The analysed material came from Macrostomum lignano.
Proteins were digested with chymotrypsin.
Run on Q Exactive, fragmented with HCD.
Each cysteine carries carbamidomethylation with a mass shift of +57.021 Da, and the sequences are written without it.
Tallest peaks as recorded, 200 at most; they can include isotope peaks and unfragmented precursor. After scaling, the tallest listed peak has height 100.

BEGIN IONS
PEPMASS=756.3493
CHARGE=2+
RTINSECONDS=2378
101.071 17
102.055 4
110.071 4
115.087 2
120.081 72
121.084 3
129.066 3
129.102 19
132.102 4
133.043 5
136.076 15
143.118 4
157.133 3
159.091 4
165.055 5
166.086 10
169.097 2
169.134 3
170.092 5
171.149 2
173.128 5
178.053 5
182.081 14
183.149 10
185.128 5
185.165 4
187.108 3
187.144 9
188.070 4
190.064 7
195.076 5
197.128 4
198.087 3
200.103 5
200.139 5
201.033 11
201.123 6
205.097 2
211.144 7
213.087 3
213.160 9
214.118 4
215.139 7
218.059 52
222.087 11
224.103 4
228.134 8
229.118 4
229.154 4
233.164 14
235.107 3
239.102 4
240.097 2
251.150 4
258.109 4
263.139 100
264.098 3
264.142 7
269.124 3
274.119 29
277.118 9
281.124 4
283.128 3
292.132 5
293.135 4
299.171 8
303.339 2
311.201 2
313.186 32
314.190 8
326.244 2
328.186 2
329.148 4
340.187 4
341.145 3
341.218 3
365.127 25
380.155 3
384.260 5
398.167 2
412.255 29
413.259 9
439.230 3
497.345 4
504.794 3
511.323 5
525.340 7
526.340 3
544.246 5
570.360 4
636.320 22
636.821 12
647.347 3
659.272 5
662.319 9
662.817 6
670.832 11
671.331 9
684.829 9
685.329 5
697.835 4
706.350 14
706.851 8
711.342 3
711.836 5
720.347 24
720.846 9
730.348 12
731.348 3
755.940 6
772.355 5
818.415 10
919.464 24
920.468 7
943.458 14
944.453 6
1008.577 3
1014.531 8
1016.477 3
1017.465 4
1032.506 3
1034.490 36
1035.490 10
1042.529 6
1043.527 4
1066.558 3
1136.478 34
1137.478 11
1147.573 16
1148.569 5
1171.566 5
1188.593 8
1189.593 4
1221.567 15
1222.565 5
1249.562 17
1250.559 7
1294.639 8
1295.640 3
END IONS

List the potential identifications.
#1 GCFIDTGNRDLPF (99%)

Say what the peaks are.
mz,ion
120.081,imm(F)
121.084,imm(F) isotope
133.043,imm(C(cam))
166.086,y1
190.064,a2
218.059,b2
263.139,y2
264.142,y2 isotope
365.127,b3
647.347,y5
818.415,y7
919.464,y8
920.468,y8 isotope
1016.477,y9-H2O
1017.465,y9-NH3
1034.490,y9
1035.490,y9 isotope
1136.478,b10
1137.478,b10 isotope
1147.573,y10
1148.569,y10 isotope
1221.567,a11
1222.565,a11 isotope
1249.562,b11
1250.559,b11 isotope
1294.639,y11
1295.640,y11 isotope

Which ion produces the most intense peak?
Assignment for m/z 263.139: y2, i.e. the last 2 residues (PF), charge 1+.

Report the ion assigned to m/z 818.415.
The peak at m/z 818.415 is assigned to y7, which represents the last 7 residues (GNRDLPF), charge 1+.

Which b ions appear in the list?
b2, b3, b10 and b11.

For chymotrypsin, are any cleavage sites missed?
1 missed: after F3.